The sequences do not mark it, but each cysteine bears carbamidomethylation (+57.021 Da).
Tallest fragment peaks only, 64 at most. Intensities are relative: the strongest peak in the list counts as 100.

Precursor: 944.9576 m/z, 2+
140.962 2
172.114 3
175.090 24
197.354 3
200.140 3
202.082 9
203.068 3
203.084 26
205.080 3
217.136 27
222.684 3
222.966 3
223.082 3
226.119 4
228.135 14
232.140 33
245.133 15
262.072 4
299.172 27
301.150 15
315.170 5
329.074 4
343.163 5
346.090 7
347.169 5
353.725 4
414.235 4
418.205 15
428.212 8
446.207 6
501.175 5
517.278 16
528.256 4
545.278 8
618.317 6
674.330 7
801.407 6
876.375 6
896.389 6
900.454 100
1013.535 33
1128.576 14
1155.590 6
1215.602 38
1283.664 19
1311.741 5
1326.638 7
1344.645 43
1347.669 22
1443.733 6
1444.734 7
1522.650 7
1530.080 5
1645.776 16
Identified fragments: 232.140 = y_2+ +GR | 347.169 = y_3+ +D | 418.205 = y_4+ +A | 517.278 = y_5+ +V | 618.317 = y_6+ +T | 900.454 = y_9+ +PNA | 1013.535 = y_10+ +L | 1128.576 = y_11+ +D | 1215.602 = y_12+ +S | 1344.645 = y_13+ +E | 1443.733 = y_14+ +V | 245.133 = b_2+ +ML | 446.207 = b_4+ +SN | 545.278 = b_5+ +V | 674.330 = b_6+ +E | 876.375 = b_8+ +SD | 1326.638 = y_13-H2O+ | 528.256 = b_5-NH3+ | 217.136 = a_2+ | 202.082 = internal SN | 203.068 = internal SD | 301.150 = internal SNV | 315.170 = internal LSN | 343.163 = internal NVE | 414.235 = internal LSNV | 1444.734 = y_14+ iso1
Ranking:
- MLSNVESDLPNATVADGR, 99%
Modifications: none; Chemical formula: C77H129N23O30S; Calculated mass: 1887.8996 Da; Precursor error: +0.5 ppm; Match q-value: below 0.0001; Source protein: Putative Flp pilus-assembly TadG-like N-terminal domain-containing protein (Bd0148, Q6MRD9); Species: Bdellovibrio bacteriovorus; Order not shown by the fragments: M1-L2, S3-N4, P10-A12, G17-R18

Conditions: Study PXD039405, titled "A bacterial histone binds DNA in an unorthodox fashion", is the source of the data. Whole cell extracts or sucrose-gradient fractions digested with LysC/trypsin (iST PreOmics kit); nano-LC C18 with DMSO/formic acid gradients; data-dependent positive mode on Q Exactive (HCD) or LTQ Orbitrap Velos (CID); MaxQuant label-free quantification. Experimental condition: organism: Bdellovibrio bacteriovorus; material: cells; extract: whole cell extract; method: Q Exactive, HCD, 120 min gradient. Peptides were produced with trypsin as the protease. Fragmented by HCD.